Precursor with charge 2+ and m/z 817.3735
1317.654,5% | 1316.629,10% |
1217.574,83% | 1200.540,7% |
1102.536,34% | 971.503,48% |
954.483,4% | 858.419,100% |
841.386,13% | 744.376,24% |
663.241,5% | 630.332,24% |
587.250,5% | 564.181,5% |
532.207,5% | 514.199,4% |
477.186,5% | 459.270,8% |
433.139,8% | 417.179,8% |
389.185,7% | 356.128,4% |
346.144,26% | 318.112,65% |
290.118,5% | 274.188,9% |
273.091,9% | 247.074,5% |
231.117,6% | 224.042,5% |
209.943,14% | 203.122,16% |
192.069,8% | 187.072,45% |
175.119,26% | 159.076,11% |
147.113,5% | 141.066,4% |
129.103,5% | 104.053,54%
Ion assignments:
m/z 175.119: y1
m/z 274.188: y2
m/z 459.270: y4
m/z 630.332: y6
m/z 744.376: y7
m/z 858.419: y8
m/z 971.503: y9
m/z 1102.536: y10
m/z 1217.574: y11
m/z 1316.629: y12
m/z 187.072: b2
m/z 318.112: b3
m/z 417.179: b4
m/z 532.207: b5
m/z 841.386: y8-17
m/z 954.483: y9-17
m/z 1200.540: y11-17
m/z 514.199: b5-18
m/z 159.076: a2
m/z 290.118: a3
m/z 389.185: a4
m/z 203.122: internal MV-28
m/z 231.117: internal MV
m/z 247.074: internal DM
m/z 346.144: internal MVD
m/z 477.186: internal MVDM
m/z 104.053: immonium M
Possible identities:
1. GEMVDMINNGNGQVR, probability 0.99
Mods: none
Molecular formula: C64H108N22O24S2
Precursor error: -1.5 ppm
Share of listed intensity explained: 89%
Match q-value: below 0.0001
Protein: Large ribosomal subunit assembly factor BipA (bipA, O07631)
Organism: Bacillus subtilis
Precursor neutral mass: 1632.732 Da
Order not fixed by the main ion series: G1-E2, G10-N11, G12-Q13

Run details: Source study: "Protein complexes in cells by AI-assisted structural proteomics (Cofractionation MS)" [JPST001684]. The sample was prepared from Bacillus subtilis subsp. subtilis str. 168. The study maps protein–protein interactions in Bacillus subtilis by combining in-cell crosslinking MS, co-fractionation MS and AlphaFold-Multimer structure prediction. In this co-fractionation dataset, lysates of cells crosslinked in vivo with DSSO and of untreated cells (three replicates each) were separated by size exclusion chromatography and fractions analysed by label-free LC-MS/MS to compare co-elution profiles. Experimental condition: strain: 168. The protease here was trypsin. The experiment used Q Exactive as its mass spectrometer.